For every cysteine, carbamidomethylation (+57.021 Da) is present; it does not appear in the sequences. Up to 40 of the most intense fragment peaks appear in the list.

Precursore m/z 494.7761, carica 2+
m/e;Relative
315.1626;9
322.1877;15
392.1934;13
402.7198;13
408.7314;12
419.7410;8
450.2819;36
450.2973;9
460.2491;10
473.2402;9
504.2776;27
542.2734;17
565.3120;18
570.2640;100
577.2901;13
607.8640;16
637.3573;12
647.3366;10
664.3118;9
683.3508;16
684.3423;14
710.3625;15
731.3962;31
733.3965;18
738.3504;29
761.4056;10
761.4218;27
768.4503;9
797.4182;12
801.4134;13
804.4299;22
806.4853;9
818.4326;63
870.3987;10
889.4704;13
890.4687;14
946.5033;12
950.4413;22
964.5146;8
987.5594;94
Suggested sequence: VASNILTDR (0.99)
Error: +2.8 ppm
Explained intensity: 21%
Protein match: MarR-family transcriptional regulator (CCNA_03210, A0A0H3CE90)
Fragment assignments: {"504.2776": "y4", "731.3962": "y6", "818.4326": "y7", "889.4704": "y8", "801.4134": "y7-NH3", "797.4182": "b8-NH3", "890.4687": "y8 isotope"}
Another precursor seems to contribute: LISDRPNPAPDAPADFRK (4+), giving y3 450.2819, y4 565.3120, y6 733.3965, b9 964.5146

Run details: Sample origin: Caulobacter vibrioides NA1000. Recorded for this sample: strain: NA1000; material: whole cells. Protease for the digest: trypsin. Note that the instrument was timsTOF Pro.